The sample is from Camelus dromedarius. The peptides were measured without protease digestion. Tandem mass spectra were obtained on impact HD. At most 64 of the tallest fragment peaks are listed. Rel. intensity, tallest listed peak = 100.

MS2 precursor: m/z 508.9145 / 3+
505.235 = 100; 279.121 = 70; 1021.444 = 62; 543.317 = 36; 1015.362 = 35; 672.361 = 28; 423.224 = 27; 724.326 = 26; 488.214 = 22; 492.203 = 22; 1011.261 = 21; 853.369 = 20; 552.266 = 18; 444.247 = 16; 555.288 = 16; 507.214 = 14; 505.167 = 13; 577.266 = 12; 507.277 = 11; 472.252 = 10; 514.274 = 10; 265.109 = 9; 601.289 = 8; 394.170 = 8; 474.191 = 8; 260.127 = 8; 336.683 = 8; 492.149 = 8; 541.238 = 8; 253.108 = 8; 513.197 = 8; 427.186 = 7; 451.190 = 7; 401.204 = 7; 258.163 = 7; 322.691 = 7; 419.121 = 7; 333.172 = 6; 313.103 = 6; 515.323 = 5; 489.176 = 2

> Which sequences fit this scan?
- SLKDVEEGDEKFE	99%

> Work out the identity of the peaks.
m/z 336.683: b6^2
m/z 401.204: b7^2
m/z 423.224: y3
m/z 427.186: y7^2
m/z 444.247: b4
m/z 515.323: a5
m/z 541.238: y9^2
m/z 543.317: b5
m/z 552.266: y4
m/z 672.361: b6
m/z 724.326: y6
m/z 853.369: y7

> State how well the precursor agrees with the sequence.
The error is +14.8 ppm relative to the theoretical m/z of 508.9070.